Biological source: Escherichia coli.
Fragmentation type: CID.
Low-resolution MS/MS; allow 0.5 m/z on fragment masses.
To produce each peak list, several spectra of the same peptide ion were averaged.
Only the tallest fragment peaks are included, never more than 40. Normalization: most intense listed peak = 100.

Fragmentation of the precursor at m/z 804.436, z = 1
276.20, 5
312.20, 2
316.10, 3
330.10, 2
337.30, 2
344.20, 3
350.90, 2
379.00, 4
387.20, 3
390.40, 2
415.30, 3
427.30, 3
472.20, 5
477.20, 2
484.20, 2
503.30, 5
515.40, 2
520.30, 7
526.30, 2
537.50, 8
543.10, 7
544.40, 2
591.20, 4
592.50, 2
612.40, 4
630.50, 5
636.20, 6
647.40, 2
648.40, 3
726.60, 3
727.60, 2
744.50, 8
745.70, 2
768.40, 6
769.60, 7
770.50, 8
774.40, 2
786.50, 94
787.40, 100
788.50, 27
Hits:
1. APVFQSR - secure, 99%
PTMs: none | Calculated mass: 803.4290 Da | Species: Escherichia coli | Stretches of unproven order: A1-R7
Peak annotations: 786.50 prec-H2O; 787.40 prec-NH3